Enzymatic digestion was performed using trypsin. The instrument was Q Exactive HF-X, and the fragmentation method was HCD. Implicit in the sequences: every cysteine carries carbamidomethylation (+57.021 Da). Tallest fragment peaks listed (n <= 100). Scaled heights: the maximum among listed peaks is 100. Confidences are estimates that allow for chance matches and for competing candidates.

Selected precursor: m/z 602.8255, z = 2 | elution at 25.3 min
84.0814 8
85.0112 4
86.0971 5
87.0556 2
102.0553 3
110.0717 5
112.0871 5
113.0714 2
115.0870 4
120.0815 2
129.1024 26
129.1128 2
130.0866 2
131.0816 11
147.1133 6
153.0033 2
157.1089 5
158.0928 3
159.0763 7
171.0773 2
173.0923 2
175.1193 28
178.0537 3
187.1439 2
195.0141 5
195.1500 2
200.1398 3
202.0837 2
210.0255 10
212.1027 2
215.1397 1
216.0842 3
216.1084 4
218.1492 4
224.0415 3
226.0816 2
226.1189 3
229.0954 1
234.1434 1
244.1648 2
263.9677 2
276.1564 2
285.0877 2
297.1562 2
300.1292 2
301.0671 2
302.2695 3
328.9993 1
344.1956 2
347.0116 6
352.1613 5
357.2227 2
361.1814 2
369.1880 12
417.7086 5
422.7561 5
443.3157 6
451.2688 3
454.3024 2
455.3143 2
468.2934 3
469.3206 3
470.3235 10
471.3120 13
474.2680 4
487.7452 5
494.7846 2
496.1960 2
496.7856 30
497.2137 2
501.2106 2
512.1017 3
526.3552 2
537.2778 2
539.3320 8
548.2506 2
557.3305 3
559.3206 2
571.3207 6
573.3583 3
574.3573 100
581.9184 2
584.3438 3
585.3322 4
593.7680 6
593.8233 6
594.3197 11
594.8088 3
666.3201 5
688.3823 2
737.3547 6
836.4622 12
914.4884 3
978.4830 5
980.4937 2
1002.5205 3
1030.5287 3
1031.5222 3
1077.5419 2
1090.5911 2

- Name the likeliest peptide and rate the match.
  - PDRPAEAPPVR	firm, 99%

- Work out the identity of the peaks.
  496.7856 -> y9++ | 175.1193 -> y1 | 369.1880 -> b3 | 836.4622 -> y8 | 539.3320 -> y5 | 737.3547 -> b7 | 593.8233 -> parent-H2O++ | 417.7086 -> b8++ | 112.0871 -> R-NH3 immonium | 666.3201 -> b6 | 352.1613 -> b3-NH3 | 157.1089 -> y1-H2O | 158.0928 -> y1-NH3 | 102.0553 -> E immonium | 451.2688 -> y4-NH3 | 468.2934 -> y4 | 1030.5287 -> b10 | 129.1128 -> R immonium | 537.2778 -> b5